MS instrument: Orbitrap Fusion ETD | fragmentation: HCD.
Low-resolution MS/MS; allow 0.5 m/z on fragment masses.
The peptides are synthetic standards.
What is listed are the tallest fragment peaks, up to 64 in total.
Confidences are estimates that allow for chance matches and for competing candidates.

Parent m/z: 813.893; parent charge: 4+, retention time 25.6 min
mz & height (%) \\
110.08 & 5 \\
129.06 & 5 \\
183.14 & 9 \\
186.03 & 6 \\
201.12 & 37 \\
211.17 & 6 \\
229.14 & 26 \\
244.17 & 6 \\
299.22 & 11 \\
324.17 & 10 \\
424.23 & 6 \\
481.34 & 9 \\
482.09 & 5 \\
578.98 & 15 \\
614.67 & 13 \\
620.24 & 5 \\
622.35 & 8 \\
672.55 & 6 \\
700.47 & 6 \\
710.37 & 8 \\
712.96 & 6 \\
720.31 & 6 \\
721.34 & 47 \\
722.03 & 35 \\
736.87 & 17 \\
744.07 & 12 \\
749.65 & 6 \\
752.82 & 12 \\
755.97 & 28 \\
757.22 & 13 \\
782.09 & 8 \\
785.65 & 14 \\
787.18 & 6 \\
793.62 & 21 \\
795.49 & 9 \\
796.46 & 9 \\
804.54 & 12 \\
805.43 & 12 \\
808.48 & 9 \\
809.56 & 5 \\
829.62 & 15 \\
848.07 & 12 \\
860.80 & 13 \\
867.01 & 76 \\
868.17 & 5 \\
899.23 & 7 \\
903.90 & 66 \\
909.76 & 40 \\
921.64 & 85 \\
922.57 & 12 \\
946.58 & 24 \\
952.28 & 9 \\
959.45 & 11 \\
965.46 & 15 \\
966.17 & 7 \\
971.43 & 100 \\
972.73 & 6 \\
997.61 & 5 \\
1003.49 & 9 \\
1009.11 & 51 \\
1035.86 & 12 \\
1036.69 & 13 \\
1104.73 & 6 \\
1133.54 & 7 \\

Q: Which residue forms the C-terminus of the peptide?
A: Arginine [R].

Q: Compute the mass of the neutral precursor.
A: Take the m/z, subtract 1.00728, multiply what remains by 4, and you get 3251.543 Da.

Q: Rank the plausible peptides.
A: EVLGQQGYIGHGGDPSSEPTSPASTPSTRSPR 0.99

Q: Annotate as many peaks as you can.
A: y11^2 at 578.98 | y12^2 at 622.35 | y14^2 at 721.34 | y16^2 at 829.62 | y18^2 at 921.64 | y18^3 at 614.67 | y22^2 at 1104.73 | y22^3 at 736.87 | y23^3 at 755.97 | y24^3 at 793.62 | y25^3 at 848.07 | y26^3 at 867.01 | y27^3 at 909.76 | y28^3 at 952.28 | y30^3 at 1009.11 | b2 at 229.14 | b12^2 at 620.24 | b2-H2O at 211.17 | b3-H2O at 324.17 | a2 at 201.12 | y29^3 or b9-NH3 at 971.43 | y21^2 or y31-H2O^3 at 1035.86 | H immonium at 110.08

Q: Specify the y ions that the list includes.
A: y11, y12, y14, y16, y18, y22, y23, y24, y25, y26, y27, y28 and y30.